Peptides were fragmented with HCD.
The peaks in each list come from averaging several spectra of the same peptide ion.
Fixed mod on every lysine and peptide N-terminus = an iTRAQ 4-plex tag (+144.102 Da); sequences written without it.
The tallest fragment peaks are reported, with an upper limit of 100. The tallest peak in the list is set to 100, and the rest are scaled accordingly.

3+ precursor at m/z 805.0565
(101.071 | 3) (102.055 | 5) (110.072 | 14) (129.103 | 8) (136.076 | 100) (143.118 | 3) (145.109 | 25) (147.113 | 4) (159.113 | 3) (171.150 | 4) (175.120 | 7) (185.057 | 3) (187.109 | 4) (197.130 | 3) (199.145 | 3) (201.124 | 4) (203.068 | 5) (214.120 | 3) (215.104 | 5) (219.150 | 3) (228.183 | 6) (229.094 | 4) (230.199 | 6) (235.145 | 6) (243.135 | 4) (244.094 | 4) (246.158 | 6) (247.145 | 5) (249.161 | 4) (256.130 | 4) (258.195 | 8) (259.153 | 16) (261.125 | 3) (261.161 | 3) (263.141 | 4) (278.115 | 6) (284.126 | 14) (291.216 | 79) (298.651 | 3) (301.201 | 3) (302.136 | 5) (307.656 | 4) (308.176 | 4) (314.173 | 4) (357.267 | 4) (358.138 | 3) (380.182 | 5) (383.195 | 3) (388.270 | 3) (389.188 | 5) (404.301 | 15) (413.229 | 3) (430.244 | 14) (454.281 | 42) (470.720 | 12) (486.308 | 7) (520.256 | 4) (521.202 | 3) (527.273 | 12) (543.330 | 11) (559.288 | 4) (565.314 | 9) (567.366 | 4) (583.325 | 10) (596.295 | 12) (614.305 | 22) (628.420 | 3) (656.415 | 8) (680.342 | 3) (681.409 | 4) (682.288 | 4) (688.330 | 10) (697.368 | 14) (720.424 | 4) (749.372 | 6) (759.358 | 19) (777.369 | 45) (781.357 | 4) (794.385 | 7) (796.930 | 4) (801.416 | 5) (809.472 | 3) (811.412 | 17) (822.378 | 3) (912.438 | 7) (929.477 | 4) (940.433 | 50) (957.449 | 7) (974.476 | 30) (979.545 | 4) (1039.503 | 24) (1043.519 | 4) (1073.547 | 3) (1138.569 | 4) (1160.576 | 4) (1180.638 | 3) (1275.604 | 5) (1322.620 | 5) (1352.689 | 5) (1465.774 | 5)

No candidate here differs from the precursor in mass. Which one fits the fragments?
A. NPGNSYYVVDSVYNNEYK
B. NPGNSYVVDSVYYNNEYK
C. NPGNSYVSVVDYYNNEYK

Best fit: A
Match counts for b and y ions: 17 for A, 11 for B and 11 for C.

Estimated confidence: 99%
Fragment matches: {"immonium E": 102.055, "immonium Y": 136.076, "intact tag": 145.109, "internal SV-CO": 159.113, "internal VV-CO": 171.150, "internal DS-H2O": 185.057, "internal SV": 187.109, "internal VV": 199.145, "internal DS": 203.068, "internal VD": 215.104, "internal NN": 229.094, "internal YV-CO": 235.145, "internal NE": 244.094, "b1": 259.153, "internal YV": 263.141, "internal YN": 278.115, "internal VDS-H2O": 284.126, "y1": 291.216, "internal VDS": 302.136, "internal VVD": 314.173, "internal NNE": 358.138, "b3": 413.229, "y2": 454.281, "internal YNNE": 521.202, "b4": 527.273, "y3-H2O": 565.314, "y3": 583.325, "b5-H2O": 596.295, "b5": 614.305, "y4-NH3": 680.342, "internal PGNSYY": 682.288, "y4": 697.368, "a6": 749.372, "b6-H2O": 759.358, "b6": 777.369, "y5-NH3": 794.385, "y5": 811.412, "a7": 912.438, "b7": 940.433, "y6-NH3": 957.449, "y6": 974.476, "b8": 1039.503, "y7": 1073.547, "b9": 1138.569, "y8": 1160.576, "y9": 1275.604, "b11-H2O": 1322.620}